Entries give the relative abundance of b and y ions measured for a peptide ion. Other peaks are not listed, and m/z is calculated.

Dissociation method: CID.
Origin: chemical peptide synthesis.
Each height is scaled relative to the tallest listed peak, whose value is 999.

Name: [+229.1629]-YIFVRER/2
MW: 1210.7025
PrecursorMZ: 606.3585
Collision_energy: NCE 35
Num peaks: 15
175.119 190 y1
304.162 70 y2
393.234 250 b1
410.245 20 y6^2
454.781 200 b5^2
460.263 40 y3
506.318 210 b2
519.303 599 b6^2
559.331 80 y4
653.386 130 b3
706.399 130 y5
752.454 150 b4
819.484 150 y6
908.556 120 b5
1037.598 999 b6

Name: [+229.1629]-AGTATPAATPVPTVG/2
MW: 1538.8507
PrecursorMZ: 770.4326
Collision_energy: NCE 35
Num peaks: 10
373.208 562 y4
569.329 291 y6
631.361 125 b5
670.377 187 y7
741.414 21 y8
799.451 42 b7
870.488 250 b8
909.504 125 y10
971.536 520 b9
1167.657 999 b11

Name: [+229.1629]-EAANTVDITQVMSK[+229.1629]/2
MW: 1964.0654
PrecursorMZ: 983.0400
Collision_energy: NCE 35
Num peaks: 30
359.213 170 b1
376.276 210 y1
430.250 150 b2
463.308 190 y2
501.287 150 b3
575.821 20 y8^2
594.348 310 y3
615.330 180 b4
675.879 10 y10^2
693.417 180 y4
716.378 190 b5
732.900 10 y11^2
803.937 60 y13^2
815.446 250 b6
821.475 160 y5
922.523 460 y6
930.473 999 b7
1035.607 649 y7
1043.557 250 b8
1144.605 100 b9
1150.634 420 y8
1249.702 190 y9
1272.663 110 b10
1350.750 130 y10
1371.732 140 b11
1464.793 110 y11
1502.772 80 b12
1535.830 100 y12
1589.804 60 b13
1606.867 120 y13

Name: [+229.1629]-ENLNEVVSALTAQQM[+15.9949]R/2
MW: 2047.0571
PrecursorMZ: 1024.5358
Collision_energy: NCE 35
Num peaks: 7
586.340 200 b3
700.383 400 b4
829.425 799 b5
928.494 999 b6
1120.578 200 y10
1298.715 200 b10
1399.763 200 b11

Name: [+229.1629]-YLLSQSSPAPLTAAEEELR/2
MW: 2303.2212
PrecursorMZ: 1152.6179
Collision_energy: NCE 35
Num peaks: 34
393.234 260 b1
417.246 50 y3
506.318 420 b2
546.288 120 y4
619.402 509 b3
675.331 50 y5
706.434 290 b4
746.368 120 y6
799.905 20 y15^2
817.405 210 y7
834.492 360 b5
899.963 30 y17^2
918.453 160 y8
921.524 410 b6
956.505 10 y18^2
1008.556 589 b7
1031.537 40 y9
1105.609 20 b8
1128.589 480 y10
1176.646 290 b9
1199.627 60 y11
1296.679 999 y12
1383.711 390 y13
1386.783 100 b11
1470.743 509 y14
1487.831 70 b12
1558.868 90 b13
1598.802 160 y15
1629.905 40 b14
1685.834 500 y16
1758.948 110 b15
1798.918 220 y17
1887.990 30 b16
1912.002 140 y18

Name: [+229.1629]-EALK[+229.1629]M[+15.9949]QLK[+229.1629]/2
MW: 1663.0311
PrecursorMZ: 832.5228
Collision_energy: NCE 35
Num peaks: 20
359.213 290 b1
376.276 999 y1
430.250 270 b2
489.360 519 y2
524.317 100 b5^2
543.334 360 b3
561.359 160 y5^2
588.347 280 b6^2
617.418 220 y3
617.901 50 y6^2
644.889 370 b7^2
653.420 909 y7^2
764.454 380 y4
900.592 470 b4
1047.627 140 b5
1121.712 210 y5
1175.686 190 b6
1234.796 150 y6
1288.770 519 b7
1305.833 290 y7

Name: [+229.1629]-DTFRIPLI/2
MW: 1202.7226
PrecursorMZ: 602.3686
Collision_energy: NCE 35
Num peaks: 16
245.186 40 y2
342.239 180 y3
345.197 300 b1
375.211 999 b4^2
431.753 200 b5^2
446.245 90 b2
455.323 70 y4
480.279 160 b6^2
536.821 450 b7^2
593.313 340 b3
611.424 50 y5
749.414 140 b4
758.492 90 y6
859.540 440 y7
862.498 80 b5
1072.635 20 b7

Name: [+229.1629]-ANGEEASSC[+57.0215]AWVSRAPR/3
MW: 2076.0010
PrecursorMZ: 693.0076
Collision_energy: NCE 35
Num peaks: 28
272.172 53 y2
301.207 105 b1
343.209 105 y3
415.250 53 b2
436.248 79 y7^2
471.767 53 y8^2
472.272 105 b3
499.310 131 y4
551.782 79 y9^2
586.342 131 y5
595.298 131 y10^2
601.314 263 b4
638.814 762 y11^2
674.333 999 y12^2
685.410 184 y6
730.357 315 b5
738.854 237 y13^2
801.394 131 b6
803.376 26 y14^2
831.886 158 y15^2
867.907 210 b14^2
871.490 184 y7
888.426 263 b7
903.426 158 b15^2
942.527 53 y8
951.952 263 b16^2
975.458 26 b8
1206.526 131 b10

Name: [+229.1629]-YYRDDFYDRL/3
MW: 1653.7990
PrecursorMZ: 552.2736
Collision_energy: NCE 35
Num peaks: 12
288.203 120 y2
357.184 40 y5^2
393.234 20 b1
403.230 20 y3
414.698 160 y6^2
472.211 999 y7^2
556.297 20 b2
566.293 60 y4
626.795 60 b7^2
684.309 619 b8^2
713.362 340 y5
828.389 40 y6

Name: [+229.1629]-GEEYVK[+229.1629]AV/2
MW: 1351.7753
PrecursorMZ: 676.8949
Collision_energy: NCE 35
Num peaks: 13
287.192 40 b1
416.234 160 b2
469.281 80 y6^2
533.803 10 y7^2
545.277 220 b3
546.381 340 y3
582.837 769 b6^2
645.450 999 y4
708.340 90 b4
807.409 110 b5
808.513 290 y5
937.556 70 y6
1066.598 10 y7

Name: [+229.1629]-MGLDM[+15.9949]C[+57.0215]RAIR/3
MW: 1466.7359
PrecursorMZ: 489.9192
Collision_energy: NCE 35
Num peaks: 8
175.119 10 y1
359.240 10 y3
411.707 110 y6^2
469.221 999 y7^2
531.316 10 b3
590.777 20 b8^2
646.343 120 b4
647.319 70 b9^2